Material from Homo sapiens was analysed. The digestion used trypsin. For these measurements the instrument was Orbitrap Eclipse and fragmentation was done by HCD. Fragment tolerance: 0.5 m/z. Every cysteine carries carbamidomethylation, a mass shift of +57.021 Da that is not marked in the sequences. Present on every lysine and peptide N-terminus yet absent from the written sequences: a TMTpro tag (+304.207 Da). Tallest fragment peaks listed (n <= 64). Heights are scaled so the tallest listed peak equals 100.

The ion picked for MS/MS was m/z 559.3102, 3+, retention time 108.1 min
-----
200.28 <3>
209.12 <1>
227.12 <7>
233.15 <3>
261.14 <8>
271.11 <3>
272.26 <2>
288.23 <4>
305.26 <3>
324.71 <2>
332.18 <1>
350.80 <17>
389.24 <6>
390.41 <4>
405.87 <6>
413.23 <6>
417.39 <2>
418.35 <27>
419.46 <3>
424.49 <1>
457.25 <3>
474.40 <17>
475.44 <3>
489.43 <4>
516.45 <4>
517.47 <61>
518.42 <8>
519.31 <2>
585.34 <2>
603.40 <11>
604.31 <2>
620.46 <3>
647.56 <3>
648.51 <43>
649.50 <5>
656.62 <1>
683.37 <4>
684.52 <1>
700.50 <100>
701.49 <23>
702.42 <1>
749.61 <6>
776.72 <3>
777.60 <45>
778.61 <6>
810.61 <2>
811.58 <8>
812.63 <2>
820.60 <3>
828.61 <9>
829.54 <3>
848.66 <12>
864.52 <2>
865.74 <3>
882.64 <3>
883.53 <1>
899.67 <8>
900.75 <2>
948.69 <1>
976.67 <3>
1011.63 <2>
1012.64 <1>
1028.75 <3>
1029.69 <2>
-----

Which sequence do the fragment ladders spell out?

For precursor m/z 559.3102 and charge 3+: neutral mass 1674.909 Da.

For the y series, read from the C-terminus and start from water plus a proton (19.018):
y2 288.23: +269.21 = a gap that could be L/I + R
y3 474.40: +186.17 = W
y4 603.40: +129.00 = E
y5 700.50: +97.10 = P
y6 828.61: +128.11 = Q
y7 899.67: +71.06 = A
y8 1028.75: +129.08 = E
Mass difference, last y ion to MH+: 647.17 = a stretch of undetermined residues

b ions in order from the N-terminus, measured from a proton (1.007):
b1 418.35: +417.34 = L/I with the terminal +304.21
b2 517.47: +99.12 = V
b3 648.51: +131.04 = M
b4 777.60: +129.09 = E
b5 848.66: +71.06 = A
b6 976.67: +128.01 = Q

What the steps support is LVMEAQPEW[269.21 Da]; they leave the rest open. L = Leu or Ile.

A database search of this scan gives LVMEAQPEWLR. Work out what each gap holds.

269.21 Da is LR, whose residues add up to 269.185.
Peptide mass: 1674.909 Da (calculated).

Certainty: 99%
Matched peaks:
ion	m/z
y2	288.23
y3	474.40
y4	603.40
y5	700.50
y5(2+)	350.80
y6	828.61
y7	899.67
y8	1028.75
b1	418.35
b2	517.47
b3	648.51
b4	777.60
b5	848.66
b6	976.67
y6-NH3	811.58
y8-NH3	1011.63
a2	489.43
a3	620.46
b1 13C	419.46
y3 13C	475.44
b2 13C	518.42
y4 13C	604.31
b3 13C	649.50
y5 13C	701.49
b4 13C	778.61
y6-NH3 13C	812.63
y6 13C	829.54
y7 13C	900.75
y8-NH3 13C	1012.64
y8 13C	1029.69